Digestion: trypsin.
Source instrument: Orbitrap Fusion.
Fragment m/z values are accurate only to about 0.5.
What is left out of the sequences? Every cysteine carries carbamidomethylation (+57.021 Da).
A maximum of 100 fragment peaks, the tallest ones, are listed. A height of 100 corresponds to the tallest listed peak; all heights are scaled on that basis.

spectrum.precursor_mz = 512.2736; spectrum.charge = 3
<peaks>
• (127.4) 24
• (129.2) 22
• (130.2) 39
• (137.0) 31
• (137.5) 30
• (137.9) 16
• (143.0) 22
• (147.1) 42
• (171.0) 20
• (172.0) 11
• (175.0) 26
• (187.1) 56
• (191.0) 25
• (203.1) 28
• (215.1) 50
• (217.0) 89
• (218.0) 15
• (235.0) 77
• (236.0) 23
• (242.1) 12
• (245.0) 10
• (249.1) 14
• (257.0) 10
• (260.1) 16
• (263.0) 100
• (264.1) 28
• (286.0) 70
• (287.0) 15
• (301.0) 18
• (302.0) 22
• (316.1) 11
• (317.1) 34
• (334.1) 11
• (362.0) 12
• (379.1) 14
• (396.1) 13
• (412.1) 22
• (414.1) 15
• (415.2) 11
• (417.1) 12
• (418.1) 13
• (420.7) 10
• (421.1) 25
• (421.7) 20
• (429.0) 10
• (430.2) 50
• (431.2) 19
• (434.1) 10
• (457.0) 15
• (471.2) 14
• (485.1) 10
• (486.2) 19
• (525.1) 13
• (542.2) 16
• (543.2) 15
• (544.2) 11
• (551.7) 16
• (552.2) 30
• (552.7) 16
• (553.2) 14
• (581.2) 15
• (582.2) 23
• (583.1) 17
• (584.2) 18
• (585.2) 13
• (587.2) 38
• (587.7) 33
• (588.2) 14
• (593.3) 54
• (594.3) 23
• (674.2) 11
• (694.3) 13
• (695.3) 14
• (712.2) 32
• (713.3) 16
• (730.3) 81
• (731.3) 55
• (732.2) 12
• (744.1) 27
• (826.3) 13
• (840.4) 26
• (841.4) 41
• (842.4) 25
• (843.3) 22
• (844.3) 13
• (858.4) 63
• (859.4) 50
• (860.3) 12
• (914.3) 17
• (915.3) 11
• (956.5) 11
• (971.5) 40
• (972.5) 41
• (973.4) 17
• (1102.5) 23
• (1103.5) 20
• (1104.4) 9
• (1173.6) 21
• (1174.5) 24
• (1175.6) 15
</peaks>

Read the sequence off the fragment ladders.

Neutral mass 1533.799 Da (precursor m/z 512.2736, 3+).

y series, read from the C-terminus, starting from water plus a proton (19.018):
y1 147.1: +128.1 = K/Q
y2 260.1: +113.0 = L/I
y3 317.1: +57.0 = G
y4 430.2: +113.1 = L/I
y5 593.3: +163.1 = Y
y6 730.3: +137.0 = H
y7 858.4: +128.1 = K/Q
y8 971.5: +113.1 = L/I
y9 1102.5: +131.0 = M
y10 1173.6: +71.1 = A
Beyond the last y ion, up to the whole peptide (MH+): 361.2 = a gap, left open

Result: [gap 361.2]AML(K/Q)HYLGL(K/Q), incomplete where a mass is shown. Read L as L or I.

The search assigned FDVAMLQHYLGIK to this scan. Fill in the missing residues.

FDV accounts for the 361.2 gap (calc. 361.164).
The whole peptide comes to 1533.801 Da, against 1533.799 measured.

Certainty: 0.99
Fragment assignments: y1 at 147.1, a2 at 235.0, y2-H2O at 242.1, b2-H2O at 245.0, y2 at 260.1, b2 at 263.0, y3 at 317.1, a3 at 334.1, y4 at 430.2, y4 iso1 at 431.2, y8²⁺ at 486.2, y9²⁺ at 552.2, y10²⁺ at 587.2, y5 at 593.3, y5 iso1 at 594.3, y12²⁺ at 694.3, b12²⁺ at 695.3, y6 at 730.3, y7 at 858.4, y8 at 971.5, y9 at 1102.5, y9 iso1 at 1103.5, y10 at 1173.6